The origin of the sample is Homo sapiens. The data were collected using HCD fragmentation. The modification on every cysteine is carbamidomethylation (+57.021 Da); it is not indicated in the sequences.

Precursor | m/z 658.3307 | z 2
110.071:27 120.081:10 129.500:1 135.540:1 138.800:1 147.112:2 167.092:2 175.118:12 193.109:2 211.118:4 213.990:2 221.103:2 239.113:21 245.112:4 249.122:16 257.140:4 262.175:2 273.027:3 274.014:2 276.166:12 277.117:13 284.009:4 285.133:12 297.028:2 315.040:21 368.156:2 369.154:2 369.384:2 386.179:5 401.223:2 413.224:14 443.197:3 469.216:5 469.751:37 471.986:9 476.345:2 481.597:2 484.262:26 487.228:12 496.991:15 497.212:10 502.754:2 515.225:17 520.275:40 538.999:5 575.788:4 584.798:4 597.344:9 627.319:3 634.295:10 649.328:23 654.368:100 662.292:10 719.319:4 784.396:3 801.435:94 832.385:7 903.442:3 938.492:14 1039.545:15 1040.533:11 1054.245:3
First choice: FETHFGIAHTR
Certainty: 99%
Modified residues: none
Error: -0.1 ppm
Share of listed intensity explained: 82%
Cleavages seen: 10 of 10
Protein's organism: Homo sapiens
Order taken from the database: none
Identified fragments: 175.118 y1 +R, 276.166 y2 +T, 413.224 y3 +H, 484.262 y4 +A, 597.344 y5 +I, 654.368 y6 +G, 801.435 y7 +F, 401.223 y7 2+, 938.492 y8 +H, 469.751 y8 2+, 1039.545 y9 +T, 520.275 y9 2+, 584.798 y10 2+ +E, 277.117 b2 +FE, 515.225 b4 +TH, 662.292 b5 +F, 719.319 b6 +G, 903.442 b8 +IA, 575.788 y10-H2O 2+, 497.212 b4-H2O, 249.122 a2, 487.228 a4, 634.295 a5, 649.328 p-H2O 2+, 211.118 int. TH-CO, 221.103 int. TH-H2O, 239.113 int. TH, 257.140 int. HF-CO, 285.133 int. HF, 368.156 int. ETH, 386.179 int. THF, 110.071 immonium H, 120.081 immonium F